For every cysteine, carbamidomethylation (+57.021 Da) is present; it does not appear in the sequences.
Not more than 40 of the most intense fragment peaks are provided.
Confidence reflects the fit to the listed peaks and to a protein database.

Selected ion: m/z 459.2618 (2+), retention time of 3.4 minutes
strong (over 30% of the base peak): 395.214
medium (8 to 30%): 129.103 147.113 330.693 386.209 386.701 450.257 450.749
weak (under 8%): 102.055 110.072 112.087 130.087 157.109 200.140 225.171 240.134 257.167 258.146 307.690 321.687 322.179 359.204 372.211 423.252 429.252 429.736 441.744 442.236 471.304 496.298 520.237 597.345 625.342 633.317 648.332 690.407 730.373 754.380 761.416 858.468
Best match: RLSREEK - 0.99
Cleavages seen: 5 of 6
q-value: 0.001
Protein match: Scaffold attachment factor B1 (Safb, D3YXK2)
Residues: 415-421
Organism: Mus musculus
Measured neutral mass: 916.509 Da
Identified fragments:
147.113: y1
648.332: y5
761.416: y6
257.167: b4++
321.687: b5++
386.209: b6++
129.103: y1-H2O
130.087: y1-NH3
258.146: y2-H2O
496.298: b4-NH3
625.342: b5-NH3
754.380: b6-NH3
450.257: precursor-H2O++
450.749: precursor-NH3++
102.055: imm. E
112.087: imm. R-NH3

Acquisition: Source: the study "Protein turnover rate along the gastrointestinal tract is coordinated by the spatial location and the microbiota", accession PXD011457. The specimen is from Mus musculus. Epithelial cells were lysed in boiling SDS buffer, digested with LysC by FASP and fractionated by SAX into pH fractions. Mucus samples were prepared by FASP with guanidinium chloride. Analysis was by nanoLC-MS/MS on a Q Exactive. How were the ions fragmented? By HCD.